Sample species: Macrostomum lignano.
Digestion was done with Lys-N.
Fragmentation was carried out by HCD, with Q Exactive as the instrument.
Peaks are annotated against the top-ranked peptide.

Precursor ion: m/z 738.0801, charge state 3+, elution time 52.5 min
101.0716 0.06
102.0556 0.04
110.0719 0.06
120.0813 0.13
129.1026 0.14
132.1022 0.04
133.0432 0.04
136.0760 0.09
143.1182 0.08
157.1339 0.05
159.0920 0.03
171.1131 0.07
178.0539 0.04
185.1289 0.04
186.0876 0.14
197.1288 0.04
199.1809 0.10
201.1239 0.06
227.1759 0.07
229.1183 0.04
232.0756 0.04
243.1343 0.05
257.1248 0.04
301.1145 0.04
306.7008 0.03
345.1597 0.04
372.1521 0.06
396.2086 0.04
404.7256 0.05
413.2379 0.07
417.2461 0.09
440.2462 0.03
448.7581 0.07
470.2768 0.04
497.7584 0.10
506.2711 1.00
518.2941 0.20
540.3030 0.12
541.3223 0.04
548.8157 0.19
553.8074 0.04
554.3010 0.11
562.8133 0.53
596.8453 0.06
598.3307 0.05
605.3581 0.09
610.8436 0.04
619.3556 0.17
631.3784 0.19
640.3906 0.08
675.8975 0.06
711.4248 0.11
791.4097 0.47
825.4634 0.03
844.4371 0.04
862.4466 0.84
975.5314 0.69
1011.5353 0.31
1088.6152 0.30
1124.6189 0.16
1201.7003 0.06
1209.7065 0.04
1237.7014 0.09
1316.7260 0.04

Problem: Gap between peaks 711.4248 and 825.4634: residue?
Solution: The difference is 114.0386, which corresponds to asparagine (N), residue mass 114.0429.

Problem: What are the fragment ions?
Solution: 132.1022 [y1 +I]; 417.2461 [y3 +RE]; 518.2941 [y4 +T]; 631.3784 [y5 +L]; 791.4097 [y6 +C[+57.0215]]; 396.2086 [y6^2]; 862.4466 [y7 +A]; 975.5314 [y8 +L]; 1088.6152 [y9 +I]; 1201.7003 [y10 +I]; 1316.7260 [y11 +D]; 541.3223 [b4]; 640.3906 [b5 +V]; 711.4248 [b6 +A]; 825.4634 [b7 +N]; 413.2379 [b7^2]; 448.7581 [b8^2 +A]; 1011.5353 [b9 +D]; 506.2711 [b9^2]; 1124.6189 [b10 +I]; 562.8133 [b10^2]; 1237.7014 [b11 +I]; 619.3556 [b11^2]; 675.8975 [b12^2 +L]; 243.1343 [y2-18]; 844.4371 [y7-18]; 404.7256 [b7-17^2]; 440.2462 [b8-17^2]; 497.7584 [b9-17^2]; 553.8074 [b10-18^2]; 554.3010 [b10-17^2]; 610.8436 [b11-17^2]; 1209.7065 [a11]; 143.1182 [int. VA-28]; 157.1339 [int. LA-28]; 171.1131 [int. VA]; 185.1289 [int. LA]; 186.0876 [int. AN]; 199.1809 [int. II-28]; 201.1239 [int. DI-28]; 227.1759 [int. II]; 229.1183 [int. DI]; 232.0756 [int. AC[+57.0215]]; 257.1248 [int. QQ]; 301.1145 [int. NAD]; 345.1597 [int. LAC[+57.0215]]; 372.1521 [int. ANAD]; 101.0716 [imm Q]; 102.0556 [imm E]; 133.0432 [imm C(cam)]

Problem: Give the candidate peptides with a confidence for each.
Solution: KRQQVANADIILAC[+57.0215]LTREI - confident

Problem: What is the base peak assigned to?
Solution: The signal at m/z 506.2711 corresponds to b9^2, namely the first 9 residues (KRQQVANAD), charge 2+.